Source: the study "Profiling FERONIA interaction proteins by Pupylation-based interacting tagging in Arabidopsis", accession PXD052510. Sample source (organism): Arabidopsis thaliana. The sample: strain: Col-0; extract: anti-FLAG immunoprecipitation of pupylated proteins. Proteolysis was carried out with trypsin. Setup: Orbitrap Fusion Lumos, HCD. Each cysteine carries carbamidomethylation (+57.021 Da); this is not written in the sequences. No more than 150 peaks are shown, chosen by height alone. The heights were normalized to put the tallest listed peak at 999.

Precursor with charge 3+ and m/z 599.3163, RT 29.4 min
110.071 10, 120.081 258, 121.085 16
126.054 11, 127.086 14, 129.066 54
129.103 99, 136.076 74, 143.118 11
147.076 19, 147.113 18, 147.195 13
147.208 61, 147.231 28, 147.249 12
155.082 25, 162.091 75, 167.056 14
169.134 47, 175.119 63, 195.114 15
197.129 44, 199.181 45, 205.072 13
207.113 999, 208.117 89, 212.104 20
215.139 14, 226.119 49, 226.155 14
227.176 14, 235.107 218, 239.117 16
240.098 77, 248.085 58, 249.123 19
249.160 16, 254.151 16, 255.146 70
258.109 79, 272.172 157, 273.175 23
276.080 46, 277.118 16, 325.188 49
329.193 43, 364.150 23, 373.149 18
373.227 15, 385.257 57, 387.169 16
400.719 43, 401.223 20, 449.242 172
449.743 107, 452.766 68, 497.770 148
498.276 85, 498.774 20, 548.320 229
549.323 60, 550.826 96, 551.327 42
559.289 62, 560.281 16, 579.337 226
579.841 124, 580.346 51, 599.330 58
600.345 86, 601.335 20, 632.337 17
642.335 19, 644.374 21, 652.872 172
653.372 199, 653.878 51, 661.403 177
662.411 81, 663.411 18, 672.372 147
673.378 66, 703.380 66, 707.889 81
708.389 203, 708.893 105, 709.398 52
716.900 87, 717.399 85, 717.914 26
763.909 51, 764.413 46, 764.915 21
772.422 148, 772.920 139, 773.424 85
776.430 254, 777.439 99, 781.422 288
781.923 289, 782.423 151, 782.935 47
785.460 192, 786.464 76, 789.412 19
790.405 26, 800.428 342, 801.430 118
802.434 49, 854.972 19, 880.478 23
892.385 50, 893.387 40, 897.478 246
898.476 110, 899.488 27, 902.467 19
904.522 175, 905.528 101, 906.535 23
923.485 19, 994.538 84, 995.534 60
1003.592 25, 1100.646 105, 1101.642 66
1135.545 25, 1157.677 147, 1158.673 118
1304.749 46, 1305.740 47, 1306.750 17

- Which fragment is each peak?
  m/z 120.08: F immonium
m/z 121.09: F immonium+i
m/z 127.09: int. GP-CO
m/z 136.08: Y immonium
m/z 155.08: int. GP
m/z 169.13: int. PV-CO
m/z 175.12: y1
m/z 197.13: int. PV
m/z 207.11: a2
m/z 208.12: a2+i
m/z 235.11: b2
m/z 240.10: int. EQ-H2O
m/z 249.12: int. FE-CO
m/z 254.15: int. GPV
m/z 255.15: y2-NH3
m/z 258.11: int. EQ
m/z 272.17: y2
m/z 273.18: y2+i
m/z 277.12: int. FE
m/z 364.15: b3
m/z 385.26: y3
m/z 452.77: y7(2+)
m/z 548.32: y4
m/z 549.32: y4+i
m/z 550.83: y9(2+)
m/z 551.33: y9(2+)+i
m/z 579.34: y10(2+)
m/z 579.84: y10(2+)+i
m/z 580.35: y10(2+)+2i
m/z 644.37: y5-NH3
m/z 652.87: y11(2+)
m/z 653.37: y11(2+)+i
m/z 653.88: y11(2+)+2i
m/z 661.40: y5
m/z 662.41: y5+i
m/z 663.41: y5+2i
m/z 707.89: y12-H2O(2+)
m/z 708.39: y12-NH3(2+)
m/z 708.89: y12-NH3(2+)+i
m/z 709.40: y12-NH3(2+)+2i
m/z 716.90: y12(2+)
m/z 717.40: y12(2+)+i
m/z 772.42: y13-H2O(2+)
m/z 772.92: y13-H2O(2+)+i
m/z 773.42: y13-H2O(2+)+2i
m/z 776.43: y6
m/z 777.44: y6+i
m/z 781.42: y13(2+)
m/z 781.92: y13(2+)+i
m/z 782.42: y13(2+)+2i
m/z 898.48: precursor(2+)
m/z 904.52: y7
m/z 905.53: y7+i
m/z 906.54: y7+2i
m/z 1003.59: y8
m/z 1100.65: y9
m/z 1101.64: y9+i
m/z 1135.55: b10
m/z 1157.68: y10
m/z 1158.67: y10+i

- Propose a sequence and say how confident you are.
    SFEQFGPVKDIYLPR (confidence 0.99)